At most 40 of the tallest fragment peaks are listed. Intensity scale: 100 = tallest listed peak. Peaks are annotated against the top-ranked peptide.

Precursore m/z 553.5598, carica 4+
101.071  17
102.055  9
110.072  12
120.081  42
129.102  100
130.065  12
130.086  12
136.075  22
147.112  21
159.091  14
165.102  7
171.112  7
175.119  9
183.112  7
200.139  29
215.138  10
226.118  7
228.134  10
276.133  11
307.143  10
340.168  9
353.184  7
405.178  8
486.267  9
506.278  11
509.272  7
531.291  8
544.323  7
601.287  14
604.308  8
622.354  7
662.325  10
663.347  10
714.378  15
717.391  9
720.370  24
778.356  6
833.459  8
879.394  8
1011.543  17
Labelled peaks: 147.112 is y1, 486.267 is y4, 601.287 is y5, 714.378 is y6, 1011.543 is y9, 506.278 is y9²⁺, 200.139 is b2, 604.308 is b5, 717.391 is b6, 129.102 is y1-H2O, 130.086 is y1-NH3, 183.112 is b2-NH3, 165.102 is b3-H2O²⁺, 405.178 is int. FQE, 663.347 is int. PSLLN(deam)H, 101.071 is immonium Q, 102.055 is immonium E, 110.072 is immonium H, 120.081 is immonium F
Proposed sequence: AKFQELLNKQPSLLN(deam)HTTK
Est. probability: 99%
Modified residues: deamidation on N15; Monoisotopic mass: 2210.2059 Da; Bond coverage: 8 of 18; From protein: T-complex protein 11 homolog (TCP11, Q8WWU5); Measured neutral mass: 2210.210 Da

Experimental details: The biological source of the sample is Homo sapiens. Experimental condition: material: ejaculated spermatozoa. Proteins were subjected to digestion with trypsin. The spectra were recorded with HCD fragmentation.